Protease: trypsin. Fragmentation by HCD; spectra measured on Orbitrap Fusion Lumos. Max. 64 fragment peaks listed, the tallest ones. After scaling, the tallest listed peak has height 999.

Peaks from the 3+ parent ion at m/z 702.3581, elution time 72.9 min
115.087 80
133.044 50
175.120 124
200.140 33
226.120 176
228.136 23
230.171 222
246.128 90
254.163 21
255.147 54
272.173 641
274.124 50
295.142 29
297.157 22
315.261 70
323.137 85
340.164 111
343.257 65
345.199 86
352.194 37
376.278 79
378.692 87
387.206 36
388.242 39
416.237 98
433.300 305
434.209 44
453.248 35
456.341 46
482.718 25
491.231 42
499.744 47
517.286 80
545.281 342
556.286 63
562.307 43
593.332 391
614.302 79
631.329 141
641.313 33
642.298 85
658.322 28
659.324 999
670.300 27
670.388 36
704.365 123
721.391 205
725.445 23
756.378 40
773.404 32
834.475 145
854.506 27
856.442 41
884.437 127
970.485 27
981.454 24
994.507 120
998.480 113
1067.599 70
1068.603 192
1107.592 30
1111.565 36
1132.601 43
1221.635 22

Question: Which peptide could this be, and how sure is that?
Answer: {"(+229.16)-DAENPQNLC(+57.02)LQC(+57.02)GK(+229.16)": "secure"}

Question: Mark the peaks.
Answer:
  133.044 imm(C(cam))
  200.140 internal NL-CO
  226.120 internal PQ
  228.136 internal NL
  230.171 tag ion
  246.128 internal LC(+57.02)-CO
  274.124 internal LC(+57.02)
  340.164 internal NPQ
  345.199 b1
  376.278 y1
  387.206 internal LC(+57.02)L
  388.242 a2
  416.237 b2
  433.300 y2
  453.248 internal PQNL
  517.286 a3
  545.281 b3
  593.332 y3
  631.329 a4
  641.313 b4-H2O
  642.298 b4-NH3
  659.324 b4
  704.365 y4-NH3
  721.391 y4
  756.378 b5
  834.475 y5
  856.442 a6
  884.437 b6
  970.485 a7
  981.454 b7-NH3
  994.507 y6
  998.480 b7
  1107.592 y7
  1111.565 b8
  1221.635 y8

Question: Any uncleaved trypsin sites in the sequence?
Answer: No, none.

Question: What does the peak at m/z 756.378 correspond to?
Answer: The signal at m/z 756.378 corresponds to b5, namely the first 5 residues (DAENP), charge 1+.

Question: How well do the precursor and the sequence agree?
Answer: The calculated m/z equals 702.3555; accordingly, the error equals +3.7 ppm.